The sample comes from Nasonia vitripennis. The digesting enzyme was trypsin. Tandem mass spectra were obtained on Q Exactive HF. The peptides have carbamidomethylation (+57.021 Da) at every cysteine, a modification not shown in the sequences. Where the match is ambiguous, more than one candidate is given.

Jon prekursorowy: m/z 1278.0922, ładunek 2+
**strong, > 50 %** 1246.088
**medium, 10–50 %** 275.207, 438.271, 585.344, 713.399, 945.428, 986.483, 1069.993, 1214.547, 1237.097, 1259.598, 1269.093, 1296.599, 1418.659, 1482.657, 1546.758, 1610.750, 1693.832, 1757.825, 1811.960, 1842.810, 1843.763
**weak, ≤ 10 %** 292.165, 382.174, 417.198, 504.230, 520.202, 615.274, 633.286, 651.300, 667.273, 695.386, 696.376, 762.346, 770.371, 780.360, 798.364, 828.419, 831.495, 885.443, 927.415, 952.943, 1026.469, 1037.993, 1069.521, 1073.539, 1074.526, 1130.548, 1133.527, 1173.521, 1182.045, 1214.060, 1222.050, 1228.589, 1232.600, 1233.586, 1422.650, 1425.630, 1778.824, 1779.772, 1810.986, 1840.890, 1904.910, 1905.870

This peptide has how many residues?
Its length is 21 residues.

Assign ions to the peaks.
y2 +KK (275.207) | y3 +Y (438.271) | y4 +F (585.344) | y5 +Q (713.399) | y6 +D (828.419) | y7 +G (885.443) | y8 +T (986.483) | y9 +M[+15.9949] (1133.527) | y10 +Y (1296.599) | y11 +E (1425.630) | y12 +G (1482.657) | y13 +K (1610.750) | y14 +F (1757.825) | y15 +F (1904.910) | y15^2 (952.943) | y16^2 +F (1026.469) | y17^2 +S (1069.993) | b4 (417.198) | b5 +S (504.230) | b6 +F (651.300) | b7 +F (798.364) | b8 +F (945.428) | b9 +K (1073.539) | b10 +G (1130.548) | b11 +E (1259.598) | b12 +Y (1422.650) | b16 (1842.810) | y5-NH3 (696.376) | y10-CH4SO (1232.600) | y12-CH4SO (1418.659) | y13-CH4SO (1546.758) | y15-CH4SO (1840.890) | y17-CH4SO^2 (1037.993) | b6-H2O (633.286) | b7-H2O (780.360) | b8-H2O (927.415) | a7 (770.371) | parent-CH4SO^2 (1246.088) | parent-H2O^2 (1269.093) | int YK (292.165) | int SFF (382.174)

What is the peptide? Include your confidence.
LSTDSFFFKGEYM[+15.9949]TGDQFYKK [firm, 99%]

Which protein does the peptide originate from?
Uncharacterized protein (100118531, A0A7M6UVR8), residues 573 to 593 (shared; other genes: 1).

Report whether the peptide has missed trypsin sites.
2 left uncut: after K9 and K20.